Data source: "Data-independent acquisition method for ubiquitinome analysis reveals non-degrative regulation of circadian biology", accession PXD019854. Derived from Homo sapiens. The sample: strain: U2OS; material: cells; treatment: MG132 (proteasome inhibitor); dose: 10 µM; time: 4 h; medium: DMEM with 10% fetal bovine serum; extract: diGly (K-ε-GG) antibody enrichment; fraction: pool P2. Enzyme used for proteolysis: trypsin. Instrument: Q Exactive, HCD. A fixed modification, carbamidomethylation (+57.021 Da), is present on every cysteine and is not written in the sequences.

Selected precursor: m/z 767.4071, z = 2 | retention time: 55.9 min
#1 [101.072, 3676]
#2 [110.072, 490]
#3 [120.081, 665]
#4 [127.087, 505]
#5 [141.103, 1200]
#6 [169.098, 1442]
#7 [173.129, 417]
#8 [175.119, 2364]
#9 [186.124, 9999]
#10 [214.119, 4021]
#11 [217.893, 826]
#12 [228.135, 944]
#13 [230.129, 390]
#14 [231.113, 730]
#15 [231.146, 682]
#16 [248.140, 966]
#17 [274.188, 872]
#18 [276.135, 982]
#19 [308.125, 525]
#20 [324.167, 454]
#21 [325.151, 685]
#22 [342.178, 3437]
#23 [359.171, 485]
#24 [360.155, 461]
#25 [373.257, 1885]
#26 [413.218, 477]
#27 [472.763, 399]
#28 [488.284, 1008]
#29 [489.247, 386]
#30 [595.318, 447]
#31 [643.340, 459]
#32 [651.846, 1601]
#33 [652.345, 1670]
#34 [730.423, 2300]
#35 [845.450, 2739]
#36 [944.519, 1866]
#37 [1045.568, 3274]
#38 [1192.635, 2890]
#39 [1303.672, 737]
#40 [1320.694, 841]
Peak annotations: 101.072 Q immonium, 120.081 F immonium, 175.119 y1, 186.124 a2, 214.119 b2, 228.135 int. VQ, 248.140 int. QF-CO, 274.188 y2, 276.135 int. QF, 324.167 b3-H2O, 325.151 b3-NH3, 342.178 b3, 373.257 y3, 472.763 y7++, 488.284 y4, 489.247 b4, 651.846 y10-H2O++, 652.345 y10-H2O++ isotope, 730.423 y5, 845.450 y6, 944.519 y7, 1045.568 y8, 1192.635 y9, 1303.672 y10-NH3, 1320.694 y10
Proposed peptide: NVQFTVDK(+114.04)DVVR (firm)
Modified residues: a diglycine remnant of ubiquitin on K8; Precursor mass error: +3.2 ppm; Matched intensity: 84%; Bond coverage: 10 of 11; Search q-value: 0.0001; Observed mass: 1532.800 Da